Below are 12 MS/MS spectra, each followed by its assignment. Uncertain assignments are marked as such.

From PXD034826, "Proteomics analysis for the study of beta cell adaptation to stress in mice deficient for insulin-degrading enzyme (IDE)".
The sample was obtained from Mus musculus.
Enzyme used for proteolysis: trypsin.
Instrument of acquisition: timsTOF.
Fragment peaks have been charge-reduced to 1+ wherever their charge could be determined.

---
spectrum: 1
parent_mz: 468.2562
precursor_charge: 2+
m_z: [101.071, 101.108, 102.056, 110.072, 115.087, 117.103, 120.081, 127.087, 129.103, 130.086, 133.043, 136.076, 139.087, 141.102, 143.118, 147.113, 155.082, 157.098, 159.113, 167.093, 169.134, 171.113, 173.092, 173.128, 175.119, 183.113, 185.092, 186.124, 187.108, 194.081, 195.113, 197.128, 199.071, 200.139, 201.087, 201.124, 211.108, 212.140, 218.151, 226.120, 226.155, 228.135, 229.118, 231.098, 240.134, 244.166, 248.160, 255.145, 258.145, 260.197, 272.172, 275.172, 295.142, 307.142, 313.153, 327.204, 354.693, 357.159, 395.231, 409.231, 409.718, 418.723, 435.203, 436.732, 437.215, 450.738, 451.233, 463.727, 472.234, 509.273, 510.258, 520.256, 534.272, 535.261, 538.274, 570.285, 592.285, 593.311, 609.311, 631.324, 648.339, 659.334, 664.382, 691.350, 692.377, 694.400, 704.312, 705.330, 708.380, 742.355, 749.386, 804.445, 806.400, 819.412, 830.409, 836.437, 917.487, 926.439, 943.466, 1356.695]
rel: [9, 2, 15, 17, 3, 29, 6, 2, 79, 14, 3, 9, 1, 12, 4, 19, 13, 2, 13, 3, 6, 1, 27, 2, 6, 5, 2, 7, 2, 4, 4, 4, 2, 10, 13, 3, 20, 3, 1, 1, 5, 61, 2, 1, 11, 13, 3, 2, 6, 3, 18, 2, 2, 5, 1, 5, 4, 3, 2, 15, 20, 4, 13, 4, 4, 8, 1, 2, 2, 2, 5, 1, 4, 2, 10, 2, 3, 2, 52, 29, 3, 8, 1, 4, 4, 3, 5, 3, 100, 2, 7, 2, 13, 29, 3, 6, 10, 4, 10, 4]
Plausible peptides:
1) VQVAEHPR (0.99)
Molecular formula: C40H66N14O12 | Species: Mus musculus | Order taken from the database: none
Marked peaks:
101.071  imm Q
102.056  imm E
110.072  imm H
143.118  int VA-CO
171.113  int VA
173.092  int AE-CO
175.119  y1
200.139  a2
201.087  int AE
211.108  b2-NH3
228.135  b2
255.145  y2-NH3
272.172  y2
327.204  b3
354.693  y6++
409.231  y3
409.718  y7-H2O++
418.723  y7++
437.215  int VAEH
509.273  b5-H2O
510.258  b5-NH3
538.274  y4
592.285  y5-NH3
609.311  y5
691.350  y6-NH3
708.380  y6
819.412  y7-NH3
836.437  y7

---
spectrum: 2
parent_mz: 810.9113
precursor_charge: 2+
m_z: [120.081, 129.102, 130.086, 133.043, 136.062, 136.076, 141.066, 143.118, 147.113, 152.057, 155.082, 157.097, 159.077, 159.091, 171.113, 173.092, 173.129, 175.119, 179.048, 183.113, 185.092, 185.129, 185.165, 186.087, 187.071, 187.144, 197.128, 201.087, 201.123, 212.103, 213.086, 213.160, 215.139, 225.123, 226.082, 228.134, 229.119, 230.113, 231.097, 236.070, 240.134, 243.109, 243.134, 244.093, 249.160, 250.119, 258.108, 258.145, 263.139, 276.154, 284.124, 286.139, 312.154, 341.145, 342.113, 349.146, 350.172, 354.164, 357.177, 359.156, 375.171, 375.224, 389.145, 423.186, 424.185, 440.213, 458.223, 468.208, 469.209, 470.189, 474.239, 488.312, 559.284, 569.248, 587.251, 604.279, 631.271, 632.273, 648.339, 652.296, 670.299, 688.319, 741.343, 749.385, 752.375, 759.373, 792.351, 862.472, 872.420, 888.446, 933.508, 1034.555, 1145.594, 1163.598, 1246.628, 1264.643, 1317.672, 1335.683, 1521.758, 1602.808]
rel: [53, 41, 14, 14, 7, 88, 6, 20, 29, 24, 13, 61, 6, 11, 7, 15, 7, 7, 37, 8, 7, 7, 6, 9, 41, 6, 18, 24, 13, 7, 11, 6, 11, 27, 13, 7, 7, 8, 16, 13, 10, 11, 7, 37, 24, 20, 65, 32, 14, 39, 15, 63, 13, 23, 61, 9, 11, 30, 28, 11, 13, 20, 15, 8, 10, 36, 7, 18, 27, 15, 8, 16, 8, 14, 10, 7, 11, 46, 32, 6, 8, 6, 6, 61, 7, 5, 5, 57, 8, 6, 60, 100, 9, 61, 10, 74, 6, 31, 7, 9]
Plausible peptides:
1) VGEATETALTC(cam)LVEK (0.99)
Molecular formula: C68H117N17O26S | Order taken from the database: none
Marked peaks:
129.102  a2
130.086  y1-NH3
133.043  imm C(cam)
147.113  y1
155.082  int AT-H2O
157.097  b2
159.077  int GE-CO
173.092  int AT
185.129  int AL
185.165  int LV-CO
187.071  int GE
187.144  int LT-CO
197.128  int LT-H2O
201.087  int EA
201.123  int VE-CO
213.086  int TE-H2O
213.160  int LV
215.139  int LT
229.119  int VE
231.097  int TE
258.108  int GEA
258.145  a3
276.154  y2
286.139  b3
357.177  b4
359.156  int GEAT
375.171  int LTC(cam)
375.224  y3
440.213  b5-H2O
458.223  b5
474.239  int TC(cam)LV
488.312  y4
648.339  y5
670.299  b7-H2O
688.319  b7
741.343  b8-H2O
749.385  y6
752.375  y14-H2O++
862.472  y7
933.508  y8
1034.555  y9
1145.594  y10-H2O
1163.598  y10
1246.628  y11-H2O
1264.643  y11
1317.672  y12-H2O
1335.683  y12
1521.758  y14

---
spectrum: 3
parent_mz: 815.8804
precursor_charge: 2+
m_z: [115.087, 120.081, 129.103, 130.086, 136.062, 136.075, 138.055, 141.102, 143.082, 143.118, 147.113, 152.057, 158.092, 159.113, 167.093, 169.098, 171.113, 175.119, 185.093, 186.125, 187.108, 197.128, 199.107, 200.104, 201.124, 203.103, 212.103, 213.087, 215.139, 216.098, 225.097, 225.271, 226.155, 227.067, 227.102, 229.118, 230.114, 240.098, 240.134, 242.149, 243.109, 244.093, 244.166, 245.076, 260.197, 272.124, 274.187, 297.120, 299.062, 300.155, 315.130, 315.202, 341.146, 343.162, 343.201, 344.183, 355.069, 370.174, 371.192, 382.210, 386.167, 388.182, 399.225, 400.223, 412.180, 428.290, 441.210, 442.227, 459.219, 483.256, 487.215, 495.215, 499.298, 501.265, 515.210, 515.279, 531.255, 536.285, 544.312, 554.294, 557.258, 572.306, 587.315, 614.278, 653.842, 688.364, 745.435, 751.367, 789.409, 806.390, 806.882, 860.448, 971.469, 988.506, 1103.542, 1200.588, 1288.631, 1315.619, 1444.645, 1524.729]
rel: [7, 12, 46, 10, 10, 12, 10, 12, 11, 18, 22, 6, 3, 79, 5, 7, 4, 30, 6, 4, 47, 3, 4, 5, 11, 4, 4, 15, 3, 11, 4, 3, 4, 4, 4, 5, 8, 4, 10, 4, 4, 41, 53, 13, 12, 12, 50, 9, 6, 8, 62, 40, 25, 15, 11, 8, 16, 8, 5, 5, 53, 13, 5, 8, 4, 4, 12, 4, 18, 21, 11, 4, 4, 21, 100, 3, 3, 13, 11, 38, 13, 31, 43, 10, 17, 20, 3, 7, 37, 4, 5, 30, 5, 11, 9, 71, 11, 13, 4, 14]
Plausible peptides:
1) SVEDPDQATTPTDVR (0.99)
Molecular formula: C66H107N19O29 | Species: Mus musculus | Order taken from the database: S1-V2, P11-D13
Marked peaks:
158.092  y1-NH3
159.113  a2
169.098  b2-H2O
175.119  y1
187.108  b2
274.187  y2
300.155  int TTP
315.130  int DQA
341.146  int PDQ
371.192  int ATTP
412.180  int PDQA
587.315  y5
614.278  int PDQATT
688.364  y6
789.409  y7
806.882  precursor-H2O++
860.448  y8
988.506  y9
1103.542  y10
1200.588  y11
1315.619  y12
1444.645  y13

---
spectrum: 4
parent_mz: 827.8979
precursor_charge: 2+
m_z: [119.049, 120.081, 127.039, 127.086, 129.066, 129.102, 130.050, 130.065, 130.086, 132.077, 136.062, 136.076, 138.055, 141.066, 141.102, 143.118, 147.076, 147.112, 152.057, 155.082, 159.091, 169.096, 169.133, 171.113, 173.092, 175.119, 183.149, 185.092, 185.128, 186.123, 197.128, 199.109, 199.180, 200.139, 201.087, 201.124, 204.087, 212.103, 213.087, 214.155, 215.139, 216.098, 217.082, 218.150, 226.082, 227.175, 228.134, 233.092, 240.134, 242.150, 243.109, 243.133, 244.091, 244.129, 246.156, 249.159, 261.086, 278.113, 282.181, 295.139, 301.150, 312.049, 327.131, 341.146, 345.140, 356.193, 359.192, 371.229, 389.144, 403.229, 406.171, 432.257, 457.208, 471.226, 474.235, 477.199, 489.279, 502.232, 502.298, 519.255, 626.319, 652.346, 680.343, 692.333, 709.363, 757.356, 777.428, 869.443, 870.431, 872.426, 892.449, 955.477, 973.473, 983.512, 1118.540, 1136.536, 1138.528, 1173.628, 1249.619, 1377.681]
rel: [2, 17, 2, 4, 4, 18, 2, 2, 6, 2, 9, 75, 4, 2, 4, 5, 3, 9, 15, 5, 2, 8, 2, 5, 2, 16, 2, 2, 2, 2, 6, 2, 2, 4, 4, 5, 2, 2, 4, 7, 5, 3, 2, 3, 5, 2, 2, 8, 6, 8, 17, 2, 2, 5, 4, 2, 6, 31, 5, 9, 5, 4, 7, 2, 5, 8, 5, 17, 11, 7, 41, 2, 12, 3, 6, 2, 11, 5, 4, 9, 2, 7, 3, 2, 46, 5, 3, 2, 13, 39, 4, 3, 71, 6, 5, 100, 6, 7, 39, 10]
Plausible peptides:
1) YNQLYTYGYGSVAR (0.99)
Molecular formula: C76H107N19O23 | Species: Mus musculus | Order taken from the database: Y1-N2, S11-V12
Marked peaks:
136.076  imm Y
143.118  int VA-CO
171.113  int VA
175.119  y1
214.155  int QL-CO
242.150  int QL
243.109  int NQ
244.129  int GSV
246.156  y2
261.086  b2-NH3
278.113  b2
356.193  int NQL
389.144  b3-NH3
406.171  b3
432.257  y4
489.279  y5
502.232  b4-NH3
519.255  b4
652.346  y6
680.343  y12-H2O++
692.333  y7-NH3
709.363  y7
872.426  y8
973.473  y9
1136.536  y10
1249.619  y11
1377.681  y12

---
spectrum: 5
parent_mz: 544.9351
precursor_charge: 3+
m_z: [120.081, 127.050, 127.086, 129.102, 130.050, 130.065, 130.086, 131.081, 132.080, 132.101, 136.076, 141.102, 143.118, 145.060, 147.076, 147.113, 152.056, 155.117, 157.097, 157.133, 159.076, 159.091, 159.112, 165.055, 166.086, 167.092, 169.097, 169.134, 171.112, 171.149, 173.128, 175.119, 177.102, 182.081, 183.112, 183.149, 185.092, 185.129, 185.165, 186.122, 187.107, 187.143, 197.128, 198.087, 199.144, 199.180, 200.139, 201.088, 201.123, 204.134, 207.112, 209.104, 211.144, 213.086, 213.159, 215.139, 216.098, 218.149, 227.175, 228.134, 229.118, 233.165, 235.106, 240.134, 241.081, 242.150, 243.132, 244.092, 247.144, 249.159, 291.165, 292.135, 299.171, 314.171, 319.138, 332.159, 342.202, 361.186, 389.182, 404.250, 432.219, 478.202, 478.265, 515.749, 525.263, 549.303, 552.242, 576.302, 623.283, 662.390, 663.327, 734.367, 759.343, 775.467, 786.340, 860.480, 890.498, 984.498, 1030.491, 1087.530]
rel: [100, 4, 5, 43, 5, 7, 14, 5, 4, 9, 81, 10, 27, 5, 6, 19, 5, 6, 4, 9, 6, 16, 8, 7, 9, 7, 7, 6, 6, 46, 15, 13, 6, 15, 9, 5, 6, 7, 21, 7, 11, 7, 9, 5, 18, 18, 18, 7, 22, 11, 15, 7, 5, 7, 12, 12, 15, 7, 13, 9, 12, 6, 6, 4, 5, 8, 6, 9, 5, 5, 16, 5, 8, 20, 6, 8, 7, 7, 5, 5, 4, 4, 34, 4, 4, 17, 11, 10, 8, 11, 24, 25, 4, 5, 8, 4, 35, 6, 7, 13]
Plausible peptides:
1) YAPSGFYIASGDISGK (0.99)
Molecular formula: C75H109N17O24 | Species: Mus musculus | Order taken from the database: Y1-A2, S4-F6, G11-D12
Marked peaks:
120.081  imm F
129.102  y1-H2O
130.086  y1-NH3
136.076  imm Y
147.113  y1
186.122  y2-H2O
187.107  y2-NH3
198.087  int ASG-H2O
204.134  y2
207.112  a2
216.098  int ASG
235.106  b2
291.165  y3
332.159  b3
389.182  int PSGF
404.250  y4
552.242  int PSGFY
576.302  y6
623.283  b6
663.327  y7
734.367  y8
786.340  b7

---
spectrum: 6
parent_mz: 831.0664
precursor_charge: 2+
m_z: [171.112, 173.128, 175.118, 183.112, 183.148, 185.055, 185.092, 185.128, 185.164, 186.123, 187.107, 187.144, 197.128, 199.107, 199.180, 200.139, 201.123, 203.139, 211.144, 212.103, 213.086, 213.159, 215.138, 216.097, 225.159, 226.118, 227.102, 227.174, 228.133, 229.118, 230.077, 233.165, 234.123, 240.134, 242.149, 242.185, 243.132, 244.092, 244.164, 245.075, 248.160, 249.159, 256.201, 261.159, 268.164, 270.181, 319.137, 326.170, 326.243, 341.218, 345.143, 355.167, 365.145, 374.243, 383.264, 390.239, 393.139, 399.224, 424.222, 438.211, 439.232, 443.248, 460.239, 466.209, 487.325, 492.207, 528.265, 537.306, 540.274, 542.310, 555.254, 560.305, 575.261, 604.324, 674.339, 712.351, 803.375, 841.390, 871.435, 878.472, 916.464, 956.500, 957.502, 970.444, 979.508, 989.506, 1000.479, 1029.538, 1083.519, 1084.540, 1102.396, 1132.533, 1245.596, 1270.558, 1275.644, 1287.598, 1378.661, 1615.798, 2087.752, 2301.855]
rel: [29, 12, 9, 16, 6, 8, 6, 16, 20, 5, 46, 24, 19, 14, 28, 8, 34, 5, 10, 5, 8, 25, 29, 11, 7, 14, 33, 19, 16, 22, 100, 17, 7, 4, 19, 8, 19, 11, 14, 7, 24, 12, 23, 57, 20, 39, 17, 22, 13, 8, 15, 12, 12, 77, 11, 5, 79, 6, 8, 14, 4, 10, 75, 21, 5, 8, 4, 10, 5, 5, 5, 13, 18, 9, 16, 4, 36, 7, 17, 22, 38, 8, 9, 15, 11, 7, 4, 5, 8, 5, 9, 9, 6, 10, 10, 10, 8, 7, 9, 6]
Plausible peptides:
1) IFLLKVLLPLHKVK (0.60)
Marked peaks:
233.165  a2
261.159  b2
374.243  b3
487.325  b4

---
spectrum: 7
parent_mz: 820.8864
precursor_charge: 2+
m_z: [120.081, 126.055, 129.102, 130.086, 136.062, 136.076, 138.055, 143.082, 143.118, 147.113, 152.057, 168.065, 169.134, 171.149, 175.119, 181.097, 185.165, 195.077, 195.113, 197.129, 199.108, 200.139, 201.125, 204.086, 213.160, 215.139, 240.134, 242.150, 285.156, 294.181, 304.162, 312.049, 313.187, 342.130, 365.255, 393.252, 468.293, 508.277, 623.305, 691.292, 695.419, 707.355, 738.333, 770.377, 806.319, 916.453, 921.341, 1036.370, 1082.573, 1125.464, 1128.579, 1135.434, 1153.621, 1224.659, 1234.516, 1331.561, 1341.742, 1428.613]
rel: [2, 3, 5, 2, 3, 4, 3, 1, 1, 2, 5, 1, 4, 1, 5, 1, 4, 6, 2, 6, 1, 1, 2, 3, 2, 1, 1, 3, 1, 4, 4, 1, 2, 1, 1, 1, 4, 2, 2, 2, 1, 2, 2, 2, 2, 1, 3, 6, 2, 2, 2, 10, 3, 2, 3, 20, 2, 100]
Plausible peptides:
1) LVPPVVDDDEEEER (0.99)
Molecular formula: C69H109N17O29 | Species: Mus musculus | Order taken from the database: L1-V2
Marked peaks:
169.134  int VP-CO
175.119  y1
185.165  a2
195.113  int PP
197.129  int VP
213.160  b2
294.181  int VPP
304.162  y2
393.252  int VPPV
508.277  int PPVVD
623.305  int PPVVDD
691.292  y5
806.319  y6
921.341  y7
1036.370  y8
1135.434  y9
1234.516  y10
1331.561  y11
1428.613  y12

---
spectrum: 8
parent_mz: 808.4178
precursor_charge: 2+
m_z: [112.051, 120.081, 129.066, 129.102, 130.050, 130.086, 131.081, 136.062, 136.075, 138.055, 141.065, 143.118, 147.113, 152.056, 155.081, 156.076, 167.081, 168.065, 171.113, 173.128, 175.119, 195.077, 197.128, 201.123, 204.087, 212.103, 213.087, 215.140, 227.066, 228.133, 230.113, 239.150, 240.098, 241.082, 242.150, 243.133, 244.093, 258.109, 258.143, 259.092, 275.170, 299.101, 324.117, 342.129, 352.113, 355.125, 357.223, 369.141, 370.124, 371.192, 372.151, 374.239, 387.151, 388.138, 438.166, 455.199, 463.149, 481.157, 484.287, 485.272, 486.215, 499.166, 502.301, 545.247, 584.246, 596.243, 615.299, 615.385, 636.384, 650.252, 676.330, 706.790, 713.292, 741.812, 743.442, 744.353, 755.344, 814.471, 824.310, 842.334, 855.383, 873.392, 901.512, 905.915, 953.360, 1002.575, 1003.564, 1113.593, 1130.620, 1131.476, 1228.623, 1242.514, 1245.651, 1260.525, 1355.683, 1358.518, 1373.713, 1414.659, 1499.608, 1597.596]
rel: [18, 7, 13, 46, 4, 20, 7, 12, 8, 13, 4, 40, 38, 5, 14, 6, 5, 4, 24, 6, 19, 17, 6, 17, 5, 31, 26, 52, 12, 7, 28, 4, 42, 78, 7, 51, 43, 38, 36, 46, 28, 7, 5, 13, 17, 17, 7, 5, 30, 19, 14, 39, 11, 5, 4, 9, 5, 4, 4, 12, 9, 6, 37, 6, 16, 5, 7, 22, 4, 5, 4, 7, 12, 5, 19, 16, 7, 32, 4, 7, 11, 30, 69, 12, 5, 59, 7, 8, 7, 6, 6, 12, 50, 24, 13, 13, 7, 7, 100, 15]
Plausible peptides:
1) LEQDQTSAQLQVQK (0.99)
Molecular formula: C67H114N20O26 | Species: Mus musculus | Order taken from the database: L1-E2
Marked peaks:
129.102  y1-H2O
130.086  y1-NH3
147.113  y1
215.140  a2
243.133  b2
258.143  y2-NH3
275.170  y2
371.192  b3
372.151  int QDQ
374.239  y3
484.287  y4-H2O
485.272  y4-NH3
486.215  b4
502.301  y4
615.385  y5
743.442  y6
814.471  y7
855.383  b8-H2O
873.392  b8
901.512  y8
1002.575  y9
1113.593  y10-NH3
1130.620  y10
1228.623  y11-NH3
1245.651  y11
1355.683  y12-H2O
1373.713  y12

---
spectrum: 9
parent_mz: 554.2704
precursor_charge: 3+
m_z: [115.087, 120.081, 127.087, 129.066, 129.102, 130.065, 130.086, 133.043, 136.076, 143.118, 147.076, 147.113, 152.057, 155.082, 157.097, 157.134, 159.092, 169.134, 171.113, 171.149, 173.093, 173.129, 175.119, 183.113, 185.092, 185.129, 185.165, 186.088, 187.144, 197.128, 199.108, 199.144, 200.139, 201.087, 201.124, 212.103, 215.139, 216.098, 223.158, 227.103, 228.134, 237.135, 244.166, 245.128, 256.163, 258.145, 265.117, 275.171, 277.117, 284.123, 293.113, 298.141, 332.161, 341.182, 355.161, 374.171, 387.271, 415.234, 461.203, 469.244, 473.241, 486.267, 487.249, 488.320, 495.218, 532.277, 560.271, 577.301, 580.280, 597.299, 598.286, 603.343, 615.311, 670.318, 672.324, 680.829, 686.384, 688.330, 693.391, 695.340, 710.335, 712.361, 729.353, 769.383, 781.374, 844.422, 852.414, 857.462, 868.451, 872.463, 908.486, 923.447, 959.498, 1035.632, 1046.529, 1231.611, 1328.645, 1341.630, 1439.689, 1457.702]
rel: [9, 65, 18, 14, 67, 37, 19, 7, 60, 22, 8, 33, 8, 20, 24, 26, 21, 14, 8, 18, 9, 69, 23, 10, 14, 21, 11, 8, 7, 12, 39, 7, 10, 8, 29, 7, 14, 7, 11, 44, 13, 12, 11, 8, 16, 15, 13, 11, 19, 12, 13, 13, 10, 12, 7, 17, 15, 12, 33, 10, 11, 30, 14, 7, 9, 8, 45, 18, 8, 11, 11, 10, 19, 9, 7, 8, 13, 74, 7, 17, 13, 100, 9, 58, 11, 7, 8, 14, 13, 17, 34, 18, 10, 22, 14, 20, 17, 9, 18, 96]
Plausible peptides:
1) VGEDQVFPPTC(cam)NIGK (0.90)
Molecular formula: C72H113N19O24S | Species: Mus musculus | Order taken from the database: D4-I13
Marked peaks:
120.081  imm F
129.102  a2
130.086  y1-NH3
133.043  imm C(cam)
147.113  y1
157.097  b2
258.145  a3
688.330  y12++
781.374  y14++
868.451  y8-H2O
1439.689  b13-H2O
1457.702  b13

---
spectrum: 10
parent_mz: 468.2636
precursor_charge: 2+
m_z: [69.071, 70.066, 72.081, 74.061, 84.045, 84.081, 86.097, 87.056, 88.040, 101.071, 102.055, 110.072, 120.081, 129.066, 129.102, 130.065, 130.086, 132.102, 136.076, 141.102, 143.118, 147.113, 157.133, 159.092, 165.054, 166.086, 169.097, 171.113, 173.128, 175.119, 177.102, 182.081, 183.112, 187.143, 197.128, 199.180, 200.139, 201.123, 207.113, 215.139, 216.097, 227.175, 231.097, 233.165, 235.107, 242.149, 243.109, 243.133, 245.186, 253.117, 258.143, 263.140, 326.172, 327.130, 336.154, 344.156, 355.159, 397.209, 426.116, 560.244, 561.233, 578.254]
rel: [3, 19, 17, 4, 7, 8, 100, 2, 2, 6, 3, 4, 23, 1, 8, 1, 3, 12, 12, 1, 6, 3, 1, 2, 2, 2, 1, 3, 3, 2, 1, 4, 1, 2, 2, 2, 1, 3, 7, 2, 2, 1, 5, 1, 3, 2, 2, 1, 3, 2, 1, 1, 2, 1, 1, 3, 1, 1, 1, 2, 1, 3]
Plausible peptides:
1) SFTNQIIL (0.98)
Molecular formula: C43H70N10O13 | Species: Mus musculus | Order taken from the database: S1-F2, N4-Q5
Marked peaks:
74.061  imm T
84.045  imm Q-NH3
86.097  imm L/I
87.056  imm N
101.071  imm Q
120.081  imm F
132.102  y1
207.113  a2
216.097  int TN
227.175  y2-H2O
235.107  b2
242.149  int QI
243.109  int NQ
245.186  y2
336.154  b3
344.156  int TNQ
560.244  b5-H2O
561.233  b5-NH3
578.254  b5

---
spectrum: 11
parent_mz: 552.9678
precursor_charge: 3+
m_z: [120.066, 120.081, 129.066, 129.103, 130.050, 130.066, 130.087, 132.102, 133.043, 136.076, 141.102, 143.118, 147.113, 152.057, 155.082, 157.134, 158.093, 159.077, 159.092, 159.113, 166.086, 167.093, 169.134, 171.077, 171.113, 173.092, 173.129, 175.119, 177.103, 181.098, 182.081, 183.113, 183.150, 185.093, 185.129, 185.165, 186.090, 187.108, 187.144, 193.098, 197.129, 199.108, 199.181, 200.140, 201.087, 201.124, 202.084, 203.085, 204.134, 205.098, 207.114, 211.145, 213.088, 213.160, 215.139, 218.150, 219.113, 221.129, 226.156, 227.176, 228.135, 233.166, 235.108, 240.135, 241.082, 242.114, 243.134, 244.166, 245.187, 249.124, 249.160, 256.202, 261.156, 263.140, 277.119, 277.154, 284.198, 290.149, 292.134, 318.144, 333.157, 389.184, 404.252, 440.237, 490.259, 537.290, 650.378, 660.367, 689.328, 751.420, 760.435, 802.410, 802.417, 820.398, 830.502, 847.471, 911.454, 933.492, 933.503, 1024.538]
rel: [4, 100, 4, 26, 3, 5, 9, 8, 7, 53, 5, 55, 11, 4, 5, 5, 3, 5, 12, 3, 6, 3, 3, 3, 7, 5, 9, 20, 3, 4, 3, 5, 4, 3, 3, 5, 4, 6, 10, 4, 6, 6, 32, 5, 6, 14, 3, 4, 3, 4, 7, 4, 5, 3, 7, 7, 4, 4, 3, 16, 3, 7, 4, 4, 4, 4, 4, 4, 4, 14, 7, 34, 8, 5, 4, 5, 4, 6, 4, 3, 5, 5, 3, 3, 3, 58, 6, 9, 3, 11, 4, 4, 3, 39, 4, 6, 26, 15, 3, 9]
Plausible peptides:
1) ILATSFIC(cam)TLPAGHR (0.99)
Molecular formula: C74H121N21O20S | Species: Mus musculus | Order taken from the database: A3-F6, A12-H14
Marked peaks:
120.081  imm F
133.043  imm C(cam)
158.093  y1-NH3
175.119  y1
199.181  a2
227.176  b2
440.237  y4
537.290  y5
650.378  y6
751.420  y7
911.454  y8
1024.538  y9

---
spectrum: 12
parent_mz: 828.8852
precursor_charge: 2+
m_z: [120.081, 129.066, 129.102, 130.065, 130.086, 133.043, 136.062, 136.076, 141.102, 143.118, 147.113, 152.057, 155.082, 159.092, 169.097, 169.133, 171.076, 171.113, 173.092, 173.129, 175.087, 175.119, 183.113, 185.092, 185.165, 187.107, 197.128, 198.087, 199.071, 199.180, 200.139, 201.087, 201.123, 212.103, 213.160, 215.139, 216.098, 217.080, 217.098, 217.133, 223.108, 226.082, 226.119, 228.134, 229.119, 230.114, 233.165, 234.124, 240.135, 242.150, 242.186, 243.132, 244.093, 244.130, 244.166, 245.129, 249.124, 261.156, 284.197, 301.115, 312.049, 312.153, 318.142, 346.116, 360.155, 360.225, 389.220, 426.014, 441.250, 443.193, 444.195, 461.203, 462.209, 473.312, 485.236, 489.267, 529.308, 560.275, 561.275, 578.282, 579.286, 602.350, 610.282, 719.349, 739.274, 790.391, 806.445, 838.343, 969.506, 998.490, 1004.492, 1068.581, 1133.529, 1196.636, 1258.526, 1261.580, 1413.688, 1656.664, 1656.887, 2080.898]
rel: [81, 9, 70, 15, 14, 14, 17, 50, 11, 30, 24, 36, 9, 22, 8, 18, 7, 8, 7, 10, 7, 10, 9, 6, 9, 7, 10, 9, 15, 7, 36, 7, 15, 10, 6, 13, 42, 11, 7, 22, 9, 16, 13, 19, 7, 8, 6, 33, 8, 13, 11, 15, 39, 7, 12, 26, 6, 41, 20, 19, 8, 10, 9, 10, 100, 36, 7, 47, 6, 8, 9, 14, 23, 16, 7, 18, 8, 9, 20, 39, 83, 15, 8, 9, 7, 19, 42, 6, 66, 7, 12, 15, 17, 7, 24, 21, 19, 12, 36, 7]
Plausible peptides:
1) NEGC(cam)QVYGFLEVNK (0.99)
Molecular formula: C72H109N19O24S | Species: Mus musculus | Order taken from the database: N1-E2, G8-F9
Marked peaks:
120.081  imm F
129.102  y1-H2O
130.086  y1-NH3
133.043  imm C(cam)
136.076  imm Y
147.113  y1
216.098  a2
217.098  a2 iso1
226.082  b2-H2O
244.093  b2
244.130  y2-NH3
261.156  y2
301.115  b3
346.116  int GC(cam)Q
360.225  y3
489.267  y4
602.350  y5
806.445  y7
969.506  y8
1068.581  y9
1196.636  y10
1413.688  y12